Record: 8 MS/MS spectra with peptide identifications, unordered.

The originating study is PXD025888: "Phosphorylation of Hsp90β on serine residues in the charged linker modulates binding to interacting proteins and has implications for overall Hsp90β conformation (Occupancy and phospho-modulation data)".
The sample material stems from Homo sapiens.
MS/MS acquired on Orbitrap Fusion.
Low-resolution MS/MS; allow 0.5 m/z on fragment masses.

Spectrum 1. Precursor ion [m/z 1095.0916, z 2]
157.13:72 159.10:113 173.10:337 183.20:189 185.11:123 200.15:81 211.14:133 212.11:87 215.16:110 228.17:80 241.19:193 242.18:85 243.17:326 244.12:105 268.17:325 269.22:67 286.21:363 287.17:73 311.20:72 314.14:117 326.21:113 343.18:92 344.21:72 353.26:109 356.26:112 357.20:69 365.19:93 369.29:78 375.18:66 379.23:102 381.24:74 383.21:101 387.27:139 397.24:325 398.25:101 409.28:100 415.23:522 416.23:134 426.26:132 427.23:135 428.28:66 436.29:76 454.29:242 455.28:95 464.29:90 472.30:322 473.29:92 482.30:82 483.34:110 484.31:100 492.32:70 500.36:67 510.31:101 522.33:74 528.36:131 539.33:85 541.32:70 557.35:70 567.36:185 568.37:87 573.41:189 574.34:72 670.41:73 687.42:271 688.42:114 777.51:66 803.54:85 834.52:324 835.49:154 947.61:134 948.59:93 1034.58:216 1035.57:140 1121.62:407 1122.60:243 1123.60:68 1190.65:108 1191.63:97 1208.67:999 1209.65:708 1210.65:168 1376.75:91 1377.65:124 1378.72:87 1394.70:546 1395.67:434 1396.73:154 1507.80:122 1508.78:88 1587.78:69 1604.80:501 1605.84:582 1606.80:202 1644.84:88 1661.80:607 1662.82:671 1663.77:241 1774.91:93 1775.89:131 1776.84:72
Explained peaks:
ion	m/z
y4+	472.30
y5+ +T	573.41
y6+ +N	687.42
y7+ +F	834.52
y8+ +L	947.61
y9+ +S	1034.58
y10+ +S	1121.62
y11+ +S	1208.67
y12+ +W	1394.70
y13+ +L	1507.80
y14+ +P	1604.80
y15+ +G	1661.80
b2+ +TA	173.10
b3+ +I	286.21
b5+ +EL	528.36
y4-H2O+	454.29
y6-NH3+	670.41
y11-H2O+	1190.65
y12-H2O+	1376.75
y12-NH3+	1377.65
y14-NH3+	1587.78
y15-NH3+	1644.84
b5-H2O+	510.31
b6-H2O+	567.36
b8-H2O+	777.51
a4+	387.27
a5+	500.36
a6+	557.35
y2+ or b3-H2O+	268.17
b4-H2O+ or y3-H2O+	397.24
b4+ or y3+	415.23
b17+ or y16+	1774.91
Imm-W	159.10
y4+ isotope	473.29
b6-H2O+ isotope	568.37
y5+ isotope	574.34
y6+ isotope	688.42
y7+ isotope	835.49
y8+ isotope	948.59
y9+ isotope	1035.57
y10+ isotope	1122.60
y11+ isotope	1209.65
y12-NH3+ isotope	1378.72
y12+ isotope	1395.67
y13+ isotope	1508.78
y14+ isotope	1605.84
y15+ isotope	1662.82
Proposed sequence: TAIELGPLWSSSLFNTGFLK(+8.01)
Estimated confidence: 0.98
Mods: a heavy SILAC label on K20
Molecular formula: C97[13C]6H157N21[15N]2O29
Matched intensity: 67%
Precursor neutral mass: 2188.169 Da
Residues the ladder does not order: T1-A2, E4-L5, G17-K20

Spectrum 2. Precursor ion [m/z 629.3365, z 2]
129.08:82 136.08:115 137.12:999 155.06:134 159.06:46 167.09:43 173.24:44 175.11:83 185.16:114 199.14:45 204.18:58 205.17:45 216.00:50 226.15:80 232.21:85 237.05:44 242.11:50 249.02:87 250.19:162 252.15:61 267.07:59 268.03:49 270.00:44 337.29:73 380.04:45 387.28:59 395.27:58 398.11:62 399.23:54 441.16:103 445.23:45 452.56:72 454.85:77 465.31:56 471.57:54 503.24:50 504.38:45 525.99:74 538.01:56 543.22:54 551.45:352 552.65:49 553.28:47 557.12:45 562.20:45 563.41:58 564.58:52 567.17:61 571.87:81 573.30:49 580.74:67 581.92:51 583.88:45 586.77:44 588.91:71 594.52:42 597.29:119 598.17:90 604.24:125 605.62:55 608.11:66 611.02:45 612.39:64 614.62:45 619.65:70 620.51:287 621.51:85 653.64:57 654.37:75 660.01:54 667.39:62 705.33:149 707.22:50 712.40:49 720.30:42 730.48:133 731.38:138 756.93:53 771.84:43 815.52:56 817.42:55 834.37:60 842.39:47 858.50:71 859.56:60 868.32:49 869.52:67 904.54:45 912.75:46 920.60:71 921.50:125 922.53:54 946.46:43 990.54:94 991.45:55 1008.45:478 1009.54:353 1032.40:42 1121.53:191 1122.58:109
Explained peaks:
ion	m/z
y1+ +K(+8.01)	155.06
y2+ +A	226.15
y4+ +SQ	441.16
y5+ +Y	604.24
y6+ +T	705.33
y7+ +E	834.37
y8+ +S	921.50
y9+ +S	1008.45
y10+ +L	1121.53
b2+ +K(+8.01)L	250.19
b3+ +S	337.29
b5+ +SE	553.28
b6+ +T	654.37
b7+ +Y	817.42
b9+ +SQ	1032.40
y1-H2O+	137.12
b2-H2O+	232.21
precursor-H2O++	620.51
Imm-Y	136.08
y8+ isotope	922.53
y9+ isotope	1009.54
y10+ isotope	1122.58
Proposed sequence: K(+8.01)LSSETYSQAK(+8.01)
Estimated confidence: 0.99
Mods: a heavy SILAC label on K1 and a heavy SILAC label on K11
Molecular formula: C41[13C]12H88N10[15N]4O20
Matched intensity: 44%
Precursor neutral mass: 1256.658 Da
Residues the ladder does not order: S8-Q9

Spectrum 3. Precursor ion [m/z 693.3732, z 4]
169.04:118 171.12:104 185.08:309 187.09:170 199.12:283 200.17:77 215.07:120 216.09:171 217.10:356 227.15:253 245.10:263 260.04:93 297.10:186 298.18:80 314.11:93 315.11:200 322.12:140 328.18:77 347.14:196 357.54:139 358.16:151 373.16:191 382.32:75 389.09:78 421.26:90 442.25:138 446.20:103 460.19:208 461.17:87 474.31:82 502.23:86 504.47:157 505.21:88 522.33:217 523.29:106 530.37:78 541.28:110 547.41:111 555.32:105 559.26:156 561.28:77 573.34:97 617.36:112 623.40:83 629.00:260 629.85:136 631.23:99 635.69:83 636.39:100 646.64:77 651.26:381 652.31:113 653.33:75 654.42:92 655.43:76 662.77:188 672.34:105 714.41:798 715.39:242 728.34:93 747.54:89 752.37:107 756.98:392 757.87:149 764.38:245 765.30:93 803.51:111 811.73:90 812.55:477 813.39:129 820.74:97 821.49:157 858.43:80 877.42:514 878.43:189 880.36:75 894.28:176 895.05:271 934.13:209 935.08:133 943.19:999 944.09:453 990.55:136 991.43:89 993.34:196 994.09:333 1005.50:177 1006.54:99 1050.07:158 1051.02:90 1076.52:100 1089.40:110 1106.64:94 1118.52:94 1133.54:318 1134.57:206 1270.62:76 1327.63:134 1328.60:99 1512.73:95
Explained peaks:
ion	m/z
y1+ +R(+10.01)	185.08
y2+ +H	322.12
y3+ +V	421.26
y4+ +T	522.33
y5+ +E	651.26
y6+ +L	764.38
y7+ +L	877.42
y8+ +Q	1005.50
y9+ +A	1076.52
y10+ +G	1133.54
y11+ +H	1270.62
y12+ +G	1327.63
y13++ +Q	728.34
y14+ +G	1512.73
y14++	756.98
y17++ +PFQ	943.19
y19++ +LT	1050.07
y20++ +I	1106.64
b2+ +VS	187.09
b3+ +Q	315.11
b4+ +M	446.20
b5+ +L	559.26
b6+ +I	672.34
b2-H2O+	169.04
b3-H2O+	297.10
b5-H2O+	541.28
a8+	858.43
y4-NH3+ or y14+++	505.21
y5+ isotope	652.31
y6+ isotope	765.30
y7+ isotope	878.43
y8+ isotope	1006.54
y10+ isotope	1134.57
y12+ isotope	1328.60
Proposed sequence: VSQMLILTPFQGQGHGAQLLETVHR(+10.01)
Estimated confidence: 0.99
Mods: a heavy SILAC label on R25
Molecular formula: C116[13C]6H198N32[15N]4O35S
Matched intensity: 39%
Precursor neutral mass: 2769.464 Da
Residues the ladder does not order: V1-S2, L7-T8, P9-Q11

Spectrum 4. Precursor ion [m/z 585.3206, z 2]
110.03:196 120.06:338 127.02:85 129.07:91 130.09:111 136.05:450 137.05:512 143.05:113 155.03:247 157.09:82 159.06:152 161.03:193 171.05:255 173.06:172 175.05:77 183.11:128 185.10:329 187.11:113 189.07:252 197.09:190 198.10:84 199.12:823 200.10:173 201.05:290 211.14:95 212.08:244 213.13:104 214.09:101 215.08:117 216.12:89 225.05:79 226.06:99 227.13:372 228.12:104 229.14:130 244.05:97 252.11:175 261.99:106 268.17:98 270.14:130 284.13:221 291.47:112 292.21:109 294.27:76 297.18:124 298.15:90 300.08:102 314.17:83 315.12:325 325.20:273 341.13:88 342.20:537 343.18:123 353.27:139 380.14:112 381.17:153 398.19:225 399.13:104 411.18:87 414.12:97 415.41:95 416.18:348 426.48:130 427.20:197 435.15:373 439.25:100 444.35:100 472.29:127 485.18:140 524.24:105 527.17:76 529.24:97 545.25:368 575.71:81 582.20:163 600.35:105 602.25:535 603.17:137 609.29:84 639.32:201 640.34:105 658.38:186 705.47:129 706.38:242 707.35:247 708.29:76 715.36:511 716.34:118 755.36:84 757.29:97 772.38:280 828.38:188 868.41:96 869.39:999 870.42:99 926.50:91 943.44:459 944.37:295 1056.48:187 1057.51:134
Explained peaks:
ion	m/z
y1+ +K(+8.01)	155.03
y2+ +C(+57.02)	315.12
y3+ +T	416.18
y4+ +E	545.25
y5+ +G	602.25
y6+ +L	715.36
y7+ +I	828.38
y8+ +D	943.44
y8++	472.29
y9+ +L	1056.48
b2+ +IL	227.13
b3+ +D	342.20
y1-H2O+	137.05
y3-H2O+	398.19
y4-H2O+	527.17
a2+	199.12
a3+	314.17
y5+ isotope	603.17
y6+ isotope	716.34
y8+ isotope	944.37
y9+ isotope	1057.51
Proposed sequence: ILDILGETC(+57.02)K(+8.01)
Estimated confidence: 0.99
Mods: carbamidomethylation on C9 and a heavy SILAC label on K10
Molecular formula: C44[13C]6H88N10[15N]2O17S
Matched intensity: 35%
Precursor neutral mass: 1168.627 Da
Residues the ladder does not order: none

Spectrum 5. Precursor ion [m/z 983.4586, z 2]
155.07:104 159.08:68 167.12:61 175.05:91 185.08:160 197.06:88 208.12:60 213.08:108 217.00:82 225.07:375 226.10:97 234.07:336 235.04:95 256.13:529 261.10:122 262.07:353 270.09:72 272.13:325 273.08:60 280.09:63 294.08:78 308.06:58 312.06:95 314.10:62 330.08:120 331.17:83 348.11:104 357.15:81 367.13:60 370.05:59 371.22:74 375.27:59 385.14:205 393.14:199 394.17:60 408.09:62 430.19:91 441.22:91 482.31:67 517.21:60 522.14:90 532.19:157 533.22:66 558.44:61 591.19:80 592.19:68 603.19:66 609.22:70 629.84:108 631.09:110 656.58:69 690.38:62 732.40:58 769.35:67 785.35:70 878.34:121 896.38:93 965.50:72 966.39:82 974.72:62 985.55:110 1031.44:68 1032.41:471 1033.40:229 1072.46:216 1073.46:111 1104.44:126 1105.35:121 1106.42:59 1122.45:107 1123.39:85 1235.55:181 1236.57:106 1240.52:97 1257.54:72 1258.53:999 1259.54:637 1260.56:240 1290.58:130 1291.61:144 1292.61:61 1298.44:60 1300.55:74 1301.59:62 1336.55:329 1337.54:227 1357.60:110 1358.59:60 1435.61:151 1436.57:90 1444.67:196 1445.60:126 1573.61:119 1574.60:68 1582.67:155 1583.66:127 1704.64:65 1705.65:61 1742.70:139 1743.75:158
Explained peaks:
ion	m/z
y1+ +K(+8.01)	155.07
y2+ +D	270.09
y6+	769.35
y8+ +PR(+10.01)	1032.41
y10+ +PE	1258.53
y10++	629.84
y11+ +V	1357.60
y12+ +S	1444.67
y13+ +E	1573.61
y14+ +M	1704.64
b2+ +NF	262.07
b3+ +M	393.14
b4+ +E	522.14
b5+ +S	609.22
b9+	1031.44
y10-H2O+	1240.52
b5-H2O+	591.19
b6-H2O+	690.38
a2+	234.07
Imm-W	159.08
b3+ isotope	394.17
y8+ isotope	1033.40
y10+ isotope	1259.54
y11+ isotope	1358.59
y12+ isotope	1445.60
y13+ isotope	1574.60
y14+ isotope	1705.65
Proposed sequence: NFMESVPEPR(+10.01)PSEWDK(+8.01)
Estimated confidence: 0.99
Mods: a heavy SILAC label on R10 and a heavy SILAC label on K16
Molecular formula: C74[13C]12H126N16[15N]6O28S
Matched intensity: 37%
Precursor neutral mass: 1964.903 Da
Residues the ladder does not order: N1-F2, P7-E8, P11-W14

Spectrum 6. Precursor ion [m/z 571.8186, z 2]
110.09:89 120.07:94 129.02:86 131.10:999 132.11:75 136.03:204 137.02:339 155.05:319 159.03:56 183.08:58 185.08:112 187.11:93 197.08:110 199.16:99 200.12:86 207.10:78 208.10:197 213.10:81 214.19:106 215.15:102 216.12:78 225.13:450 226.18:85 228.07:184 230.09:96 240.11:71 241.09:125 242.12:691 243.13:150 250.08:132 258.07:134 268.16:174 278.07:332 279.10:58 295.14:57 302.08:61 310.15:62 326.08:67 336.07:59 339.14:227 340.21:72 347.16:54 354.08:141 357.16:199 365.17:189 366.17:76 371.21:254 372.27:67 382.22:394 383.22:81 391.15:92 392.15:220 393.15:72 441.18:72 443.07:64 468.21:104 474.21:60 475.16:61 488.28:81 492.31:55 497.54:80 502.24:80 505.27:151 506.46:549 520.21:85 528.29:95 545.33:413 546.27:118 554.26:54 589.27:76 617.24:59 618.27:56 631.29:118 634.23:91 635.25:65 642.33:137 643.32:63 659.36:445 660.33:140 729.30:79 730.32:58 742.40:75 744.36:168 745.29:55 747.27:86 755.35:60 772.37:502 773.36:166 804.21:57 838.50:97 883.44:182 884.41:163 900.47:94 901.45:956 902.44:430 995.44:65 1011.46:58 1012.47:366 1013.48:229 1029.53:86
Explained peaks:
ion	m/z
y1+ +K(+8.01)	155.05
y2+ +L	268.16
y3+ +N	382.22
y4+ +Y	545.33
y5+ +N	659.36
y6+ +L	772.37
y7+ +E	901.45
y8+ +Q	1029.53
b2+ +LQ	242.12
b3+ +E	371.21
y1-H2O+	137.02
y2-H2O+	250.08
y3-NH3+	365.17
y4-NH3+	528.29
y5-NH3+	642.33
y6-NH3+	755.35
y7-H2O+	883.44
y8-H2O+	1011.46
y8-NH3+	1012.47
b2-NH3+	225.13
b3-NH3+	354.08
b6-NH3+	744.36
a2+	214.19
Imm-Y	136.03
b3+ isotope	372.27
y3+ isotope	383.22
y4+ isotope	546.27
y5-NH3+ isotope	643.32
y5+ isotope	660.33
b6-NH3+ isotope	745.29
y6+ isotope	773.36
y7+ isotope	902.44
y8-NH3+ isotope	1013.48
Proposed sequence: LQELNYNLK(+8.01)
Estimated confidence: 0.99
Mods: a heavy SILAC label on K9
Molecular formula: C45[13C]6H83N11[15N]2O16
Matched intensity: 51%
Precursor neutral mass: 1141.623 Da
Residues the ladder does not order: none

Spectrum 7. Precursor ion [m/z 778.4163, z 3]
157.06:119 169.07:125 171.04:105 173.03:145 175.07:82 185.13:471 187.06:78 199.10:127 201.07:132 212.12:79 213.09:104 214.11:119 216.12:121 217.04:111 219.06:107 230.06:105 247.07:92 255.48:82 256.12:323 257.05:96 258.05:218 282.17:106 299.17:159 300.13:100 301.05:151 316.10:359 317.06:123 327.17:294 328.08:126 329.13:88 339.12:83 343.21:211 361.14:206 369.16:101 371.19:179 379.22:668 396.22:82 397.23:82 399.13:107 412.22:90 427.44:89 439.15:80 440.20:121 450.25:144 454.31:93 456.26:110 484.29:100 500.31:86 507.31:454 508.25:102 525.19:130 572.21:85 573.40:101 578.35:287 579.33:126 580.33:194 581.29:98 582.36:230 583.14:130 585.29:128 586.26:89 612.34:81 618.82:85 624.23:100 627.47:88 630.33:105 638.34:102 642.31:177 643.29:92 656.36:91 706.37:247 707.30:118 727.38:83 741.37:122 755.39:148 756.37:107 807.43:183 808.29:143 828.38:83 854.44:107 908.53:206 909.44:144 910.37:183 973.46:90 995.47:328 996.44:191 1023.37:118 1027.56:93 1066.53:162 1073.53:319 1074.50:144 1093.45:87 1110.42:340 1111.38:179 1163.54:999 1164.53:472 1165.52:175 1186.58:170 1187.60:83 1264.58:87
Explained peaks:
ion	m/z
y2+ +PR(+10.01)	282.17
y3+ +P	379.22
y4+ +A	450.25
y5+ +G	507.31
y6+ +A	578.35
y7+ +Q	706.37
y8+ +T	807.43
y9+ +T	908.53
y10+ +S	995.47
y11+ +A	1066.53
y12+ +P	1163.54
y12++	582.36
y13+ +T	1264.58
y23++	1110.42
b3+ +LAA	256.12
b4+ +A	327.17
b5+ +I	440.20
b7+ +SE	656.36
b8+ +V	755.39
b9+ +V	854.44
b7-H2O+	638.34
a4+	299.17
y1+ or b2+	185.13
y5+ isotope	508.25
y6+ isotope	579.33
y7+ isotope	707.30
y9+ isotope	909.44
y10+ isotope	996.44
y12+ isotope	1164.53
Proposed sequence: LAAAISEVVSQTPASTTQAGAPPR(+10.01)
Estimated confidence: 0.99
Mods: a heavy SILAC label on R24
Molecular formula: C93[13C]6H167N25[15N]4O35
Matched intensity: 46%
Precursor neutral mass: 2332.227 Da
Residues the ladder does not order: S6-E7, S10-Q11, P23-R24

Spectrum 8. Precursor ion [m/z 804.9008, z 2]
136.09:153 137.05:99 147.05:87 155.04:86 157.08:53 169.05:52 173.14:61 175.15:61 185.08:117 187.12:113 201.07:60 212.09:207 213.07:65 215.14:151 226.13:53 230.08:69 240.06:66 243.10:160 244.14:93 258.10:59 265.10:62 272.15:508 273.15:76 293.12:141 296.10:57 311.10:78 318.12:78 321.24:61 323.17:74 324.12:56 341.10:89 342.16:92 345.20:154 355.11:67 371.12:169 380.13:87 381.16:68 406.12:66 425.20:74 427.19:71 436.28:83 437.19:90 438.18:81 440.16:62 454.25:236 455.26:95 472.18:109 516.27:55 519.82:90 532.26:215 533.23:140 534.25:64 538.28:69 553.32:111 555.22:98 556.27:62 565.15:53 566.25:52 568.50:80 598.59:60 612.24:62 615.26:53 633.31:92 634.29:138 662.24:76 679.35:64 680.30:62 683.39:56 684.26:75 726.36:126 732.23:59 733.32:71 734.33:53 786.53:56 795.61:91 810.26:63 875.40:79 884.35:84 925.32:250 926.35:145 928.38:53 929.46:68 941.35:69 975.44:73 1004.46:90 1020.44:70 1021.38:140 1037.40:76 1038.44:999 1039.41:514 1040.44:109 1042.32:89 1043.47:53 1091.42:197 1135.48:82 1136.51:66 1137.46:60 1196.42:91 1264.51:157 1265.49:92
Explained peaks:
ion	m/z
y1+ +K(+8.01)	155.04
y2+ +G	212.09
y4+ +NT	427.19
y5+ +Q	555.22
y6+ +E	684.26
y8+ +AE	884.35
y9+ +G	941.35
y10+ +P	1038.44
y10++	519.82
b2+ +LE	243.10
b3+ +Q	371.12
b4+ +T	472.18
b9+	925.32
y3-NH3+	296.10
y5-NH3+	538.28
y10-H2O+	1020.44
y10-NH3+	1021.38
b4-H2O+	454.25
b5-H2O+	553.32
b10-NH3+	1037.40
a2+	215.14
b9+ isotope	926.35
y10+ isotope	1039.41
Proposed sequence: LEQTVPGAEEQNTGK(+8.01)
Estimated confidence: 0.99
Mods: a heavy SILAC label on K15
Molecular formula: C60[13C]6H109N17[15N]2O27
Matched intensity: 37%
Precursor neutral mass: 1607.787 Da
Residues the ladder does not order: L1-E2, A8-E9, N12-T13